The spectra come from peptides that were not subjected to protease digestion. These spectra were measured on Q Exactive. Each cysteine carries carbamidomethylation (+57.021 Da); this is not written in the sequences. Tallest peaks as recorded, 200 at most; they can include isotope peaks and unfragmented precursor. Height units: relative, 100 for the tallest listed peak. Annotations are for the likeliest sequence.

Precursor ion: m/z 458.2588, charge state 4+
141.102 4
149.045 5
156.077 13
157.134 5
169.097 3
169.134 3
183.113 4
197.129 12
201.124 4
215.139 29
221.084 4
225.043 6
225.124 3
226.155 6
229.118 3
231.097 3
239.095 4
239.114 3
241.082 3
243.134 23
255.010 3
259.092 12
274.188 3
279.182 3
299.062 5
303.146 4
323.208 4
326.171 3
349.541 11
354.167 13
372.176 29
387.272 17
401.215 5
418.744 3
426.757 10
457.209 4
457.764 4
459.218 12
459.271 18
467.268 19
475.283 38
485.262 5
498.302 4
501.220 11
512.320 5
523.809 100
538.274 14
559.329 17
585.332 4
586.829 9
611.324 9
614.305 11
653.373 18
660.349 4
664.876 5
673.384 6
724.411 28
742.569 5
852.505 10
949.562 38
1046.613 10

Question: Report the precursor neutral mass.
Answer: Take the m/z, subtract 1.00728, multiply what remains by 4, and you get 1829.006 Da.

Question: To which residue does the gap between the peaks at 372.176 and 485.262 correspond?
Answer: Spacing 113.086 -> leucine or isoleucine (L/I), residue mass 113.084.

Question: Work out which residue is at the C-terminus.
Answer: L/I, that is, leucine or isoleucine.

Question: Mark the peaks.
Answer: 387.272 is y3, 653.373 is y5, 724.411 is y6, 852.505 is y7, 426.757 is y7++, 949.562 is y8, 475.283 is y8++, 1046.613 is y9, 523.809 is y9++, 349.541 is y9+++, 559.329 is y10++, 673.384 is y12++, 243.134 is b2, 372.176 is b3, 485.262 is b4, 614.305 is b5, 498.302 is y4-H2O, 664.876 is y12-NH3++, 225.124 is b2-H2O, 354.167 is b3-H2O, 215.139 is a2, 141.102 is internal AP-CO, 169.097 is internal AP, 201.124 is internal EV-CO, 226.155 is internal PK, 229.118 is internal EV, 231.097 is internal EE-CO, 241.082 is internal EE-H2O, 259.092 is internal EE, 323.208 is internal PPK, 501.220 is internal EEIE, 660.349 is internal PPKAHE

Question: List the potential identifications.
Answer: IEEIEVAPPKAHEVRI (confidence 99%)

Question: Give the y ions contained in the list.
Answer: y3, y5, y6, y7, y8, y9, y10 and y12.

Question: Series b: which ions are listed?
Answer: b2, b3, b4 and b5.